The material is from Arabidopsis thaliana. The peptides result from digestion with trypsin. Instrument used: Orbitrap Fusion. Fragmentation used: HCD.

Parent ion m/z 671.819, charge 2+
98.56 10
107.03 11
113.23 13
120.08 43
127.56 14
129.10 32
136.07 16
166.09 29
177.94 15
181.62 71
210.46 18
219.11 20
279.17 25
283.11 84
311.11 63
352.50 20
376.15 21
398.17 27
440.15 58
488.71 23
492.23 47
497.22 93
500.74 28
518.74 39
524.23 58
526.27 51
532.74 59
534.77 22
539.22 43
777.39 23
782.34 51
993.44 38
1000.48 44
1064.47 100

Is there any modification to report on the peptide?
Yes. Mods: oxidation on M1.

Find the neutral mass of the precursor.
1341.623 Da, from (m/z − 1.00728) × 2.

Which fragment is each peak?
120.08  immonium F
136.07  immonium Y
166.09  y1
279.17  y2
283.11  a2
311.11  b2
398.17  internal-DPNA
440.15  b3
488.71  b8-NH3++
497.22  b8++
524.23  b9-NH3++
532.74  b9++
539.22  b4
782.34  b6
993.44  b8
1000.48  b9-CH4SO
1064.47  b9

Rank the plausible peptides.
M[Oxidation]YEVKDPNAIF
Estimated probability: 0.99

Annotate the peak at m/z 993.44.
m/z 993.44 is due to b8, that is, the first 8 residues (MYEVKDPN), charge 1+.